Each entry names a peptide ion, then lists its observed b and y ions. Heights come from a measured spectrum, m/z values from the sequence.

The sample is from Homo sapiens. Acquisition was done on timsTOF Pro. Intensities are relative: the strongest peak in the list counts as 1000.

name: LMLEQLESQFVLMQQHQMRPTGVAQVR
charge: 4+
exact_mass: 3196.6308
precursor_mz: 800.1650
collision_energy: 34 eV
m_z: [818.4285,621.8404,492.2909,883.9487,754.3992,1063.5591,358.2159,1072.5343,690.3699,728.4011,402.2459,940.4907,615.3171,1171.1045,990.0249,245.1318,857.4437,944.4758,827.4734,1127.5884]
relInt: [1000,758,673,526,512,507,488,469,455,384,379,370,365,351,284,280,251,237,194,104]
ann: ["y_14(2+)","y_11(2+)","y_9(2+)","y_15(2+)","y_13(2+)","y_18(2+)","b_3","b_9","y_12(2+)","b_6","y_3","y_16(2+)","b_5","y_20(2+)","y_17(2+)","b_2","b_7","b_8","y_8","y_19(2+)"]

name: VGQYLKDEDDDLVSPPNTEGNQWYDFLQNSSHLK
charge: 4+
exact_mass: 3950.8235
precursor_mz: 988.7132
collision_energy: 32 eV
m_z: [789.3701,639.7779,993.9682,1139.5298,484.2878,745.8541,696.3199,837.8965,813.4213,1281.1064,1188.0562,933.4677,561.3031,1033.9819]
relInt: [1000,766,759,704,697,676,621,538,455,414,400,352,234,62]
ann: ["b_14(2+)","b_11(2+)","b_18(2+)","y_19(2+)","y_4","b_13(2+)","b_12(2+)","b_15(2+)","y_7","y_22(2+)","y_20(2+)","b_8","b_5","y_17(2+)"]

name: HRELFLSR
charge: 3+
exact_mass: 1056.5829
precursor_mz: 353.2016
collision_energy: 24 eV
m_z: [522.3035,460.7693,342.1848,268.6506,423.2099,375.2350,536.2939,262.1510,294.1673,764.4301,635.3875,683.3624]
relInt: [1000,715,690,600,555,375,355,335,320,265,220,110]
ann: ["y_4","y_7(2+)","b_5(2+)","b_4(2+)","b_3","y_3","b_4","y_2","b_2","y_6","y_5","b_5"]

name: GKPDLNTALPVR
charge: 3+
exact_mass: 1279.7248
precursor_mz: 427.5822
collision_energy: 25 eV
m_z: [371.2401,548.3115,484.3242,883.5359,625.3304,797.4152,726.3781]
relInt: [1000,646,606,596,565,495,374]
ann: ["y_3","y_10(2+)","y_4","y_8","b_6","b_8","b_7"]

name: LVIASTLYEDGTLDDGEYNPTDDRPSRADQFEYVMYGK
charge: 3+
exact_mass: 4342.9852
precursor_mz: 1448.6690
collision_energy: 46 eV
m_z: [923.9489,498.2381,367.1976,1162.5990,326.2438,981.4623,1105.5775]
relInt: [1000,782,624,614,535,525,416]
ann: ["y_15(2+)","y_4","y_3","b_11","b_3","y_16(2+)","b_10"]

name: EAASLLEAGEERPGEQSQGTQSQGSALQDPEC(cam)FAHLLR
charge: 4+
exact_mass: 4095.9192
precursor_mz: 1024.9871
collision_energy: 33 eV
m_z: [628.8095,785.4039,571.7924,842.4254,1020.9771,538.3460,1421.1647,749.8772,585.3243,693.3351,1100.5106,714.3668,1128.5223,1257.6045,1215.5769,921.4518,401.2871,472.2402,609.3831,1142.5775,971.4680,756.4515,785.3958,877.9132]
relInt: [1000,848,823,652,646,518,512,494,476,463,451,421,421,390,378,366,348,305,268,232,159,134,128,55]
ann: ["b_12(2+)","b_8","y_9(2+)","b_9","b_20(2+)","y_4","y_26(2+)","y_12(2+)","b_6","y_11(2+)","b_11","b_7","b_22(2+)","y_10","y_22(2+)","y_16(2+)","y_3","b_5","y_5","y_9","b_10","y_6","y_13(2+)","b_17(2+)"]

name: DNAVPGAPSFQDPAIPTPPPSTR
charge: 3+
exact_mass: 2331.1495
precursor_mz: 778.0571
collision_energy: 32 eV
m_z: [400.1827,301.1143,722.3468,852.4574,966.9943,654.3569,327.6821,279.1557,854.4387,625.2940,805.9123,230.0771,1248.6583,426.7323,497.2354,557.3042,567.3193,483.2744,1133.6313,755.4046,809.3788,1084.5059,1199.5327,1367.6227,1036.5786,460.2514,965.5414]
relInt: [1000,985,860,735,705,560,515,485,470,450,450,440,380,375,375,360,330,325,280,255,250,250,200,190,90,45,45]
ann: ["b_4","b_3","b_8","y_8","y_19(2+)","y_6","y_6(2+)","y_5(2+)","y_16(2+)","b_7","y_15(2+)","b_2","y_12","y_8(2+)","b_5","y_5","y_11(2+)","y_9(2+)","y_11","y_7","b_9","b_11","b_12","b_14","y_10","y_4","y_9"]